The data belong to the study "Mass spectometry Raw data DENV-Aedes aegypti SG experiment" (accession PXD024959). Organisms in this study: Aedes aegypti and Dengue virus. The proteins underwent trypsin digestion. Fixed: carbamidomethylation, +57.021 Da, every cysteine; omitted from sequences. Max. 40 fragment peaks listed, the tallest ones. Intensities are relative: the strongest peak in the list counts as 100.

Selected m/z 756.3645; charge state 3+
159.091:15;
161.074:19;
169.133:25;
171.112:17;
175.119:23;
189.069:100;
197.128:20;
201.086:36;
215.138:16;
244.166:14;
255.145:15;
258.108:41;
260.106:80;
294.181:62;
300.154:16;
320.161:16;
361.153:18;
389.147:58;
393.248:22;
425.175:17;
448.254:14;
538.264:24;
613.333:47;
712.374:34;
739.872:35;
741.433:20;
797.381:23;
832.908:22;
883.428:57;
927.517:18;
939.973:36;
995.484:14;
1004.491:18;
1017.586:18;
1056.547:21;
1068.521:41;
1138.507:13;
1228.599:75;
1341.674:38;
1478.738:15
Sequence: MGAEITADHLGDEWKGYVFK (very high)
Mods: none; Molecular formula: C103H151N25O31S; Calculated monoisotopic mass: 2266.0729 Da; Explained intensity: 83%; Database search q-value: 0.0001; Observed mass: 2266.072 Da; Order not fixed by the main ion series: G11-D12, E13-W14, G16-Y17, F19-K20
Interpreted peaks: 159.091: Imm-W | 161.074: a2 | 171.112: int. LG | 189.069: b2 | 197.128: y3++ | 201.086: int. AE | 215.138: int. IT | 258.108: int. GAE | 260.106: b3 | 294.181: y2 | 320.161: int. GYV | 361.153: a4 | 389.147: b4 | 393.248: y3 | 425.175: int. TADH | 448.254: int. KGYV | 613.333: y5 | 739.872: y12++ | 741.433: y6 | 797.381: y13++ | 832.908: y14++ | 883.428: y15++ | 939.973: y16++ | 995.484: y17-H2O++ | 1004.491: y17++ | 1056.547: y8 | 1068.521: y19++ | 1228.599: y10 | 1341.674: y11 | 1478.738: y12